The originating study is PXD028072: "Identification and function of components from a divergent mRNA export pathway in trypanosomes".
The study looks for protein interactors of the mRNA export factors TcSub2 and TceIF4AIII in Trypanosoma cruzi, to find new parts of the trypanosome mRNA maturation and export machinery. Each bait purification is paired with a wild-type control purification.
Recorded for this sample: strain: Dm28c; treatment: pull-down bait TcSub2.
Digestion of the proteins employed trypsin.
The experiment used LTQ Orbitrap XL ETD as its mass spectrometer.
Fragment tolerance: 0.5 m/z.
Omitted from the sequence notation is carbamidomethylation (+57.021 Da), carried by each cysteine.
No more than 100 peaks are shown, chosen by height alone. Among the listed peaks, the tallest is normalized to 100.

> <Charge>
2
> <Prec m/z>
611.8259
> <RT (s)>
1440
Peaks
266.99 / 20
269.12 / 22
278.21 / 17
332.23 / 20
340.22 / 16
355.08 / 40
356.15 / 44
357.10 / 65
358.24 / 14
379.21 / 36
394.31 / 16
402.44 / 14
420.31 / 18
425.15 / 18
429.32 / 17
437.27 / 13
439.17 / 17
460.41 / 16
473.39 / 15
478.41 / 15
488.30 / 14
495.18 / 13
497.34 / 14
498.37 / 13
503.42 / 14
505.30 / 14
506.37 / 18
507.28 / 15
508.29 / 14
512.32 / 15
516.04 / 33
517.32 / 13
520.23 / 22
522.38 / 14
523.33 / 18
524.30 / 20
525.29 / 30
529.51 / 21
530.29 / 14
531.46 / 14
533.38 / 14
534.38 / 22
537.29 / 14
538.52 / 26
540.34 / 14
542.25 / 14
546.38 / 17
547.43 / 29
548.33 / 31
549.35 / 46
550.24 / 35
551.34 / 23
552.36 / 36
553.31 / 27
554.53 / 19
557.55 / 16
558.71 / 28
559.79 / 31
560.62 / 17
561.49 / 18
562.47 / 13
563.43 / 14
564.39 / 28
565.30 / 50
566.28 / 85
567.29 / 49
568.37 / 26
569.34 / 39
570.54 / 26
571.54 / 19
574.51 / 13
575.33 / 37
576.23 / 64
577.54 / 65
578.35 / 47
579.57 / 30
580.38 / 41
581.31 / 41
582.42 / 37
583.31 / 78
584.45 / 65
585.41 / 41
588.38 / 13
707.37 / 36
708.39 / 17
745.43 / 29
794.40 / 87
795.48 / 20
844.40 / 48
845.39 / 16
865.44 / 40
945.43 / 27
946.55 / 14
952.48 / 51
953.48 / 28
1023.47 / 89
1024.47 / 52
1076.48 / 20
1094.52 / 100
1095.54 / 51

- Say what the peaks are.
  278.21,y2 +MK
379.21,y3 +T
478.41,y4 +V
549.35,y5 +A
707.37,y7 +SA
794.40,y8 +S
865.44,y9 +A
952.48,y10 +S
1023.47,y11 +A
512.32,y11 2+
1094.52,y12 +A
358.24,b4
429.32,b5 +A
745.43,b9
844.40,b10 +V
945.43,b11 +T
1076.48,b12 +M
340.22,b4-H2O
708.39,y7 isotope
795.48,y8 isotope
845.39,b10 isotope
946.55,b11 isotope
953.48,y10 isotope
1024.47,y11 isotope
1095.54,y12 isotope

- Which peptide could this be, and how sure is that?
  1) KAASASSAAVTMK	99%

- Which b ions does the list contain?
  b4, b5, b9, b10, b11 and b12.

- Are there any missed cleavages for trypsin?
  No cut occurred after K1, so the count is 1.

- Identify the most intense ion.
  Peak at m/z 1094.52, assigned y12: the last 12 residues (AASASSAAVTMK), charge 1+.